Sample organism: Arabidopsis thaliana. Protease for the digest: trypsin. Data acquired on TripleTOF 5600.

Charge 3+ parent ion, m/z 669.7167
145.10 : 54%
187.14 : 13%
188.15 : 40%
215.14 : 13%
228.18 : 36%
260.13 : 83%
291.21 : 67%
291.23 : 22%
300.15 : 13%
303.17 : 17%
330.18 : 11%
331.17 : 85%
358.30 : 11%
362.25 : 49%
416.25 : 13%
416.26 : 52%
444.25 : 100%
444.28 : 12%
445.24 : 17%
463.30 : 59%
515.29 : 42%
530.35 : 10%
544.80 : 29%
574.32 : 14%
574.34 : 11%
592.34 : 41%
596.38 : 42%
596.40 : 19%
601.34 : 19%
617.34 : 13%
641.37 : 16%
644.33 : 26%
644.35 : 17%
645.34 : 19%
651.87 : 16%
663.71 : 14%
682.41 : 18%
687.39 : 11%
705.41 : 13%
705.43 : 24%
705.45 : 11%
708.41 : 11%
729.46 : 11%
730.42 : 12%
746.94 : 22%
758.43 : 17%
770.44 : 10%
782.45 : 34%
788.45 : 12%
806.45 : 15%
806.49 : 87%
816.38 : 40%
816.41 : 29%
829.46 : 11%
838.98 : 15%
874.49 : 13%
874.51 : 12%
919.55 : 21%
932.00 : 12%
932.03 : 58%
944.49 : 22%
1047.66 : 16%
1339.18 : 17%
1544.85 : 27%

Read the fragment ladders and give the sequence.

The neutral mass of the precursor (m/z 669.7167, 3+) is 2006.128 Da.

y series from the C-terminal end, starting value H2O + H+ (19.018):
y1 291.21: +272.19 = K(+144.10)
y2 362.25: +71.04 = A
y3 463.30: +101.05 = T
y4 592.34: +129.04 = E
y5 705.43: +113.09 = L/I
y6 806.49: +101.06 = T
Whole peptide (MH+) minus the last y ion: 1200.65 = an unresolved gap

The b-ion series, read from the N-terminus, with a start of 1.007 (one proton):
b1 260.13: +259.12 = D with the terminal +144.10
b2 331.17: +71.04 = A
b3 444.25: +113.08 = L/I
b4 515.29: +71.04 = A
b5 644.33: +129.04 = E
b7 816.38: +172.05 = a gap that fits D + G (order open)
b ion 1544.85: +728.47 = an unresolved gap
Last b ion to MH+ minus water: 444.27 = an unresolved gap

The complement of y 806.49 lies 385.27 from b 816.38: a gap that fits K(+144.10) + L/I (order open)

That gives [iTRAQ4plex]-DALAE[gap 172.05][gap 385.27]TLETAK[iTRAQ4plex]; these steps do not settle the rest. Read L as L or I.

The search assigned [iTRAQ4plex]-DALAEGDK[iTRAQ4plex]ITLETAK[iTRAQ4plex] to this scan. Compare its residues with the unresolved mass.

172.05 = GD (calculated 172.048)
385.27 = K[iTRAQ4plex]I (calculated 385.281)
Its calculated mass is 2006.126 Da, and the precursor gives 2006.128.

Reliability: firm
Identified fragments: 260.13 (b1); 291.21 (y1); 331.17 (b2); 362.25 (y2); 416.26 (a3); 444.25 (b3); 463.30 (y3); 515.29 (b4); 544.80 (b8^2+); 574.32 (y4-18); 592.34 (y4); 596.38 (y8^2+); 601.34 (b9^2+); 644.33 (b5); 651.87 (b10^2+); 663.71 (parent-18^3+); 682.41 (y10^2+); 705.43 (y5); 708.41 (b11^2+); 782.45 (y12^2+); 788.45 (y6-18); 806.49 (y6); 816.38 (b7); 838.98 (y13^2+); 874.51 (y14^2+); 919.55 (y7); 1544.85 (b12)